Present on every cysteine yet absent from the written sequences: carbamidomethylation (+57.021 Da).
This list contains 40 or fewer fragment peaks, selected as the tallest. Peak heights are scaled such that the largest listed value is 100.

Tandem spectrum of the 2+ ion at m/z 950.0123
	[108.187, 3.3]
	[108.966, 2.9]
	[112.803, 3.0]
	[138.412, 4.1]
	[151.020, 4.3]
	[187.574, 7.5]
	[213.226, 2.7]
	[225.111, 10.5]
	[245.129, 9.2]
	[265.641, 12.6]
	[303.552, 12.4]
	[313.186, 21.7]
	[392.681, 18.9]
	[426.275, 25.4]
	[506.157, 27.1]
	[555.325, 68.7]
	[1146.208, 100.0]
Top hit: NVVLLACDAFGALPPVSR
Estimated probability: 60%
What each peak is:
mz,ion
245.129,y2-NH3+
313.186,b3+
426.275,b4+
555.325,y5+

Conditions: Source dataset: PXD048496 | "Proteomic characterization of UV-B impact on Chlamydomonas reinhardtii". The origin of the sample is Chlamydomonas reinhardtii. Sample conditions: material: cells, membrane-enriched pellet; treatment: control (UV-B blocked); time: 16 h; medium: High Salt Medium. The sample was digested using trypsin. Tandem mass spectra were obtained on Q Exactive HF.